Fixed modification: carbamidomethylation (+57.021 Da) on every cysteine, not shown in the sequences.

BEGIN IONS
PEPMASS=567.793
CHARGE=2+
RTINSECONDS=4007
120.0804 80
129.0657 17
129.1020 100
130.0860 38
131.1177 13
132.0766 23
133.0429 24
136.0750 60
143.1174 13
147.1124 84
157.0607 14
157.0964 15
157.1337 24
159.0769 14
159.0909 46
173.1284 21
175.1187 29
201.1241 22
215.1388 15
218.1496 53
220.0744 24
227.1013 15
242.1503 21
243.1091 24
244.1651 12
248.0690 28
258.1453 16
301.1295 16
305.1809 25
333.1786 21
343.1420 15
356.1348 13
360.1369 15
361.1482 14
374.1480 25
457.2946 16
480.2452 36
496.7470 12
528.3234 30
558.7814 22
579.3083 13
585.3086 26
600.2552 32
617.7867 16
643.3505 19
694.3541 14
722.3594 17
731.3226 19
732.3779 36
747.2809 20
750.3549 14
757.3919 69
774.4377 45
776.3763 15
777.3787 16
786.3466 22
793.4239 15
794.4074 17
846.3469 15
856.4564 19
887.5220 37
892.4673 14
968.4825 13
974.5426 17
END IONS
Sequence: CSIEQLVASK
Posterior probability: 98%
Runners-up: none close
PTMs: only the fixed ones
Calculated monoisotopic mass: 1133.5751 Da
Intensity explained: 32%
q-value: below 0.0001
Protein: Baculoviral IAP repeat-containing protein 5 (Birc5, A0A9J7GBQ7)
Position in protein: 133-142
Species: Cricetulus griseus
Precursor neutral mass: 1133.571 Da
Explained peaks:
  129.1020 y_1-18
  130.0860 y_1-17
  133.0429 a_1
  147.1124 y_1
  220.0744 a_2
  248.0690 b_2
  258.1453 int VAS
  305.1809 y_3
  343.1420 b_3-18
  361.1482 b_3
  558.7814 prec-18(2+)
  600.2552 b_5-18
  774.4377 y_7
  887.5220 y_8
  974.5426 y_9

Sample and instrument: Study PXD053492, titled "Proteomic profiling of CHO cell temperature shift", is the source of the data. This sample is of Cricetulus griseus origin. The sample: strain: CHO-K1 (monoclonal antibody producing); material: cells; medium: SFM-II; treatment: temperature shift to 31 °C. The protease here was trypsin. Instrument: Orbitrap Eclipse (fragmentation by HCD).